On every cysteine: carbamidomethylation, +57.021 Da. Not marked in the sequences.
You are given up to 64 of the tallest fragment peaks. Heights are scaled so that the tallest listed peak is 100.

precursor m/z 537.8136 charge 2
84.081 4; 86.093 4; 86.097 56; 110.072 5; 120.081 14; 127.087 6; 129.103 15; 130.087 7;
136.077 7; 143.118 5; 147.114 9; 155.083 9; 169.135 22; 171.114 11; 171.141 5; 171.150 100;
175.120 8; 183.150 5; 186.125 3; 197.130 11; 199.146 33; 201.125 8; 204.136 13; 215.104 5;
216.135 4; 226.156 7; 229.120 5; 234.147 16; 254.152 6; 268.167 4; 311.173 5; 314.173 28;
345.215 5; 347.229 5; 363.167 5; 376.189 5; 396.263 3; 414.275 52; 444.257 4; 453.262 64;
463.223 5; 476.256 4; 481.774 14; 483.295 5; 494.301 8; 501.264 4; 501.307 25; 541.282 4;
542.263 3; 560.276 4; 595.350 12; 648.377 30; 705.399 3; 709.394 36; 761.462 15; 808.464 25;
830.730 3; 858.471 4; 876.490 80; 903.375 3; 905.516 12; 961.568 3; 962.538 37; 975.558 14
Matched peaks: 147.114: y1 +K | 204.136: y2 +G | 414.275: y4 +PI | 501.307: y5 +S | 648.377: y6 +F | 761.462: y7 +L | 876.490: y8 +D | 975.558: y9 +V | 199.146: b2 +VV | 314.173: b3 +D | 129.103: y1-H2O | 130.087: y1-NH3 | 186.125: y2-H2O | 396.263: y4-H2O | 483.295: y5-H2O | 858.471: y8-H2O | 171.150: a2 | 143.118: IG-CO internal | 171.114: IG internal | 201.125: DL-CO internal | 215.104: VD internal | 229.120: DL internal | 268.167: PIG internal | 376.189: DLF internal | 463.223: DLFS internal | 84.081: imm K-NH3 | 86.097: imm L/I | 120.081: imm F
Best hit: VVDLFSPIGK
Conf.: almost certain
Modifications: none
Formula: C51H83N11O14
Calculated mass: 1073.6121 Da
Error: +0.5 ppm
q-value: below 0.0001
Source protein: Transcription termination factor Rho (rho, A0A2D3LNI0)
Position in protein: 422-431
Taxon: Prevotella intermedia
Observed mass: 1073.613 Da
Stretches of unproven order: P7-I8

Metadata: The sample analysed here came from Prevotella intermedia ATCC 25611 = DSM 20706. Proteins were proteolysed with trypsin. For these measurements the instrument was Orbitrap Fusion Lumos.